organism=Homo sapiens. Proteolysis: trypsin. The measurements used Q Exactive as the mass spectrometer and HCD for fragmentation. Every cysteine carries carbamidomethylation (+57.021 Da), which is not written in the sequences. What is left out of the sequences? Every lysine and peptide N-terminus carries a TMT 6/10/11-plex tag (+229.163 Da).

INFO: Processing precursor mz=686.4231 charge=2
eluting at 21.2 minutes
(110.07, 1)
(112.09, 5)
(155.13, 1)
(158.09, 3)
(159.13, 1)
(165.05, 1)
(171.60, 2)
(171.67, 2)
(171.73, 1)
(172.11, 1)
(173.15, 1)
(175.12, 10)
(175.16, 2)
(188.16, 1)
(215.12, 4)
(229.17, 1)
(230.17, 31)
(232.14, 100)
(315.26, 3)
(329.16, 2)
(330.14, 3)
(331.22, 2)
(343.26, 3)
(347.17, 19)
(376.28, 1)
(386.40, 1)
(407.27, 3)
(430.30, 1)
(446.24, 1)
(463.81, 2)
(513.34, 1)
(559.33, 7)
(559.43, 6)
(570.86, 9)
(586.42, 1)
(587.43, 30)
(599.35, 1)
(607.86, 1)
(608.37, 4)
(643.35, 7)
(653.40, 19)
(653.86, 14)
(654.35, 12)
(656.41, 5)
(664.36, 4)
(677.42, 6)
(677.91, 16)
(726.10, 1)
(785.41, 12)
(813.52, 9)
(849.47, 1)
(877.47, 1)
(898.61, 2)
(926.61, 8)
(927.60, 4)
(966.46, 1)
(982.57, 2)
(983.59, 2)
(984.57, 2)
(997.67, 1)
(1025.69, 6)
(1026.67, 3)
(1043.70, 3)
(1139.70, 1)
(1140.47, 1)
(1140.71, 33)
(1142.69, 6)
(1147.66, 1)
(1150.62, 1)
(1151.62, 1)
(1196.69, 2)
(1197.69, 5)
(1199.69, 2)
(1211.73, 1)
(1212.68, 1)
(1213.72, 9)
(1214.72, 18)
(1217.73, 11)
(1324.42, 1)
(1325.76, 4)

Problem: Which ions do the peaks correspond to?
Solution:
- 175.12: y1 +R
- 232.14: y2 +G
- 347.17: y3 +N[+0.9840]
- 446.24: y4 +V
- 559.33: y5 +L
- 785.41: y7 +PE
- 587.43: b1 +K
- 813.52: b3 +PE
- 926.61: b4 +L
- 463.81: b4++
- 1025.69: b5 +V
- 513.34: b5++
- 1140.71: b6 +N[+0.9840]
- 570.86: b6++
- 158.09: y1-NH3
- 215.12: y2-NH3
- 329.16: y3-H2O
- 330.14: y3-NH3
- 559.43: a1
- 677.42: p-H2O++
- 677.91: p-NH3++
- 112.09: imm. R-NH3
- 230.17: cleaved tag

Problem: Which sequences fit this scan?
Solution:
1) KPELVN[+0.9840]GR (prob. 0.99)

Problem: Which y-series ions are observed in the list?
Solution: y1, y2, y3, y4, y5 and y7.